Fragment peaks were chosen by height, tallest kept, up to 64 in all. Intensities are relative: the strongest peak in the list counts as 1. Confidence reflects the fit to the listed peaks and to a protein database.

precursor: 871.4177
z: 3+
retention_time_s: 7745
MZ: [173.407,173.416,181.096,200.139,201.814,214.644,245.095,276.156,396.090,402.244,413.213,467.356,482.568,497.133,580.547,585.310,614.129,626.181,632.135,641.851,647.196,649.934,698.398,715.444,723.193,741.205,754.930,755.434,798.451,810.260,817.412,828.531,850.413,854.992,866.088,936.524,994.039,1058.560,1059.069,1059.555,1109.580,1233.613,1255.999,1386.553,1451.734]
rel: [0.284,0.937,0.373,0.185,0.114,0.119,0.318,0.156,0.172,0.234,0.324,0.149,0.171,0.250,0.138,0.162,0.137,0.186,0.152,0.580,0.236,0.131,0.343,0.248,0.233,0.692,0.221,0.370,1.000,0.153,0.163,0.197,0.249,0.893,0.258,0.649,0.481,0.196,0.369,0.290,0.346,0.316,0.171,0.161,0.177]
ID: M[Oxidation]PC[Trioxidation]TEDYLSLILNRLC[Carboxymethyl]VLHEK, medium or MP[Oxidation]C[Trioxidation]TEDYLSLILNRLC[Carboxymethyl]VLHEK, very low
The peaks do not settle the modification site.
Source protein: Albumin (ALB, P02769)
Location: 469-489
Observed mass: 2611.231 Da
Explained peaks (top candidate): b2-CH4SO at 181.10; b2 at 245.10; y2 at 276.16; b3 at 396.09; y3 at 413.21; b4 at 497.13; y9(2+) at 585.31; b5 at 626.18; y10(2+) at 641.85; y11(2+) at 698.40; b6-H2O at 723.19; b6 at 741.21; y12(2+) at 754.93; y12(2+)+i at 755.43; y13(2+) at 798.45; y14(2+) at 854.99; y15(2+) at 936.52; y16(2+) at 994.04; y17(2+) at 1058.56; y17(2+)+i at 1059.07

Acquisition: Source organism: Homo sapiens. The study tests whether conditioned medium from human adipose-derived mesenchymal stromal cells promotes fibrosis resolution in vitro, and whether cytokine priming of the cells enhances this effect. The secreted proteome of resting and cytokine-primed stromal cell conditioned medium from four donors was profiled by label-free LC-MS/MS. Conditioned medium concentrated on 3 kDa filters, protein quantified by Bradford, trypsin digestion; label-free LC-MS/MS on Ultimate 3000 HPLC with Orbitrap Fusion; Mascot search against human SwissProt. The sample: strain: adipose-derived mesenchymal stromal cells; material: conditioned medium; treatment: none (resting); extract: proteins retained on 3 kDa filter. Peptides were produced with trypsin as the protease. Instrument of acquisition: Orbitrap Fusion.